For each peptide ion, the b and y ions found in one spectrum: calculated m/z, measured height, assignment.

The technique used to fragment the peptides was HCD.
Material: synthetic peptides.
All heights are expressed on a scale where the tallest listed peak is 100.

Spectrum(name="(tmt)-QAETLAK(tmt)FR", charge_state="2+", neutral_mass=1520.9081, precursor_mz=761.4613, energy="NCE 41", MZ=np.array([175.119,322.187,358.229,429.266,558.308,600.871,659.356,674.405,679.445,750.482,772.440,843.477,863.566,964.614,1093.657,1164.694,1200.735]), i=np.array([71,14,100,38,49,20,58,9,14,28,52,65,26,62,39,94,9]), assignment=["y1","y2","b1","b2","b3","b7++","b4","b8++","y3","y4","b5","b6","y5","y6","y7","y8","b7"])

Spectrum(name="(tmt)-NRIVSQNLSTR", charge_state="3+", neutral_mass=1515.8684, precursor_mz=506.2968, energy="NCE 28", MZ=np.array([175.119,250.661,276.167,307.203,344.213,356.737,359.696,363.199,400.253,403.212,464.282,476.283,521.304,577.846,590.326,621.362,671.886,718.384,805.416,1017.569]), i=np.array([100,50,7,13,7,18,6,31,13,11,21,31,85,61,34,64,57,13,32,7]), assignment=["y1","b2++","y2","b3++","b1","b4++","y6++","y3","b5++","y7++","b6++","y4","b7++","b8++","y5","b9++","b10++","y6","y7","y9"])

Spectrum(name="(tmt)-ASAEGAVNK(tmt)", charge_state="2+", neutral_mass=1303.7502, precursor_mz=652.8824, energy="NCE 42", MZ=np.array([301.207,376.276,388.239,459.276,490.319,588.319,589.387,645.341,716.378,717.446,815.446,917.525,1004.557]), i=np.array([74,82,60,49,66,44,29,43,100,60,62,28,26]), assignment=["b1","y1","b2","b3","y2","b4","y3","b5","b6","y5","b7","y7","y8"])

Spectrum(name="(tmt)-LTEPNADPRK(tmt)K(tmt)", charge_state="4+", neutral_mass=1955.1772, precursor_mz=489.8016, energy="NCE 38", MZ=np.array([329.567,343.254,367.270,376.276,444.302,461.954,493.847,573.345,692.427,970.504]), i=np.array([100,3,2,1,3,3,5,9,2,12]), assignment=["y4+++","b1","y2++","y1","b2","y8+++","y4++","b3","y8++","b7"])

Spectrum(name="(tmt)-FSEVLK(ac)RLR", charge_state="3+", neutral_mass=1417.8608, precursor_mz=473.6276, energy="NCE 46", MZ=np.array([175.119,288.203,307.708,364.250,377.239,413.785,464.271,521.822,593.313,692.382,805.466]), i=np.array([56,22,3,4,37,12,58,9,100,20,5]), assignment=["y1","y2","y4++","y5++","b1","y6++","b2","y8++","b3","b4","b5"])

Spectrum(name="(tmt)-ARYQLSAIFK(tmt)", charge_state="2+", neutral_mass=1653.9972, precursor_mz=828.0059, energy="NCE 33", MZ=np.array([301.207,376.276,457.308,523.344,566.837,636.428,707.465,748.430,794.497,861.514,907.581,948.546,1019.584,1132.668,1198.703,1279.736]), i=np.array([8,100,19,54,13,17,10,7,21,9,11,7,12,26,25,20]), assignment=["b1","y1","b2","y2","b8++","y3","y4","b4","y5","b5","y6","b6","b7","b8","y8","b9"])

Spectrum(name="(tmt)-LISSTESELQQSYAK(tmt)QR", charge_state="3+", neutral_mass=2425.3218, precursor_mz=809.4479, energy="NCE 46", MZ=np.array([175.119,303.178,343.254,456.338,543.370,630.402,731.450,860.493,894.536,947.525,981.568,1076.567,1109.626]), i=np.array([42,9,100,46,30,24,26,21,8,15,11,21,9]), assignment=["y1","y2","b1","b2","b3","b4","b5","b6","y5","b7","y6","b8","y7"])

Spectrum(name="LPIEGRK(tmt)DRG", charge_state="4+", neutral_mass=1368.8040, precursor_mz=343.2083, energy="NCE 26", MZ=np.array([211.144,232.140,306.521,349.535,387.230,419.581,459.278,523.799,580.341]), i=np.array([2,3,6,5,24,100,2,4,5]), assignment=["b2","y2","y6+++","y7+++","y8+++","y9+++","y6++","y7++","y8++"])

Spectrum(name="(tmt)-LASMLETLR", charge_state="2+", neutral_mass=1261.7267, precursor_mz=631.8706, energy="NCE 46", MZ=np.array([175.119,288.203,343.254,389.251,414.291,501.323,518.293,631.377,632.364,745.448,762.418,849.450,874.491,920.487,975.538]), i=np.array([100,13,43,30,35,75,6,7,84,32,4,6,22,13,3]), assignment=["y1","y2","b1","y3","b2","b3","y4","y5","b4","b5","y6","y7","b6","y8","b7"])

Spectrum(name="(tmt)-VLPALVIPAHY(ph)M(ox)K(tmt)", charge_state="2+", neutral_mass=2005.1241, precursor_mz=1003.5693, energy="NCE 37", MZ=np.array([329.239,376.276,442.323,523.311,536.248,539.375,610.413,723.497,742.417,766.341,822.565,903.400,935.649,1071.490,1103.739,1184.574,1240.798,1283.642,1564.816]), i=np.array([98,25,100,2,6,5,22,34,3,4,47,4,33,21,3,3,4,2,5]), assignment=["b1","y1","b2","y2","y6++","b3","b4","b5","b11++","y3","b6","y4","b7","y6","b9","y7","b10","y8","y11"])

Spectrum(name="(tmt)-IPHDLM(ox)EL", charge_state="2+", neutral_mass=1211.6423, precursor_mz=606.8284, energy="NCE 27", MZ=np.array([343.254,346.700,403.242,408.180,476.760,521.264,541.281,577.366,636.291,692.393,805.477,870.403,952.512]), i=np.array([18,17,21,18,84,4,100,13,2,15,18,8,3]), assignment=["b1","b4++","b5++","y3","b6++","y4","b7++","b3","y5","b4","b5","y7","b6"])

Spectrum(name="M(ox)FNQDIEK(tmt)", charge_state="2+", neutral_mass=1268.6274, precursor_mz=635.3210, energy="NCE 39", MZ=np.array([295.111,376.276,409.154,505.318,537.213,618.402,652.240,733.429,861.488,975.531,1122.599]), i=np.array([28,100,12,69,2,41,2,31,16,11,2]), assignment=["b2","y1","b3","y2","b4","y3","b5","y4","y5","y6","y7"])

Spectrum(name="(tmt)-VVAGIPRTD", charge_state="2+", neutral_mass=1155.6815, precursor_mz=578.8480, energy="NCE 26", MZ=np.array([329.239,428.307,461.805,488.246,499.344,512.329,556.366,658.352,669.450,729.389,828.457]), i=np.array([54,26,55,16,19,69,19,22,93,51,100]), assignment=["b1","b2","b7++","y4","b3","b8++","b4","y6","b5","y7","y8"])

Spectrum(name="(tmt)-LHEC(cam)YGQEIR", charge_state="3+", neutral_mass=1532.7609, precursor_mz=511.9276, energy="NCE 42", MZ=np.array([175.119,240.660,288.203,305.182,343.254,383.198,385.197,417.246,480.313,495.239,545.304,602.326,609.356,765.389,769.386,925.420,932.450,989.471,1054.462]), i=np.array([45,44,53,31,100,2,20,9,90,4,11,64,37,34,7,17,1,2,6]), assignment=["y1","b2++","y2","b3++","b1","y6++","b4++","y3","b2","b6++","y4","y5","b3","y6","b4","y7","b5","b6","y8"])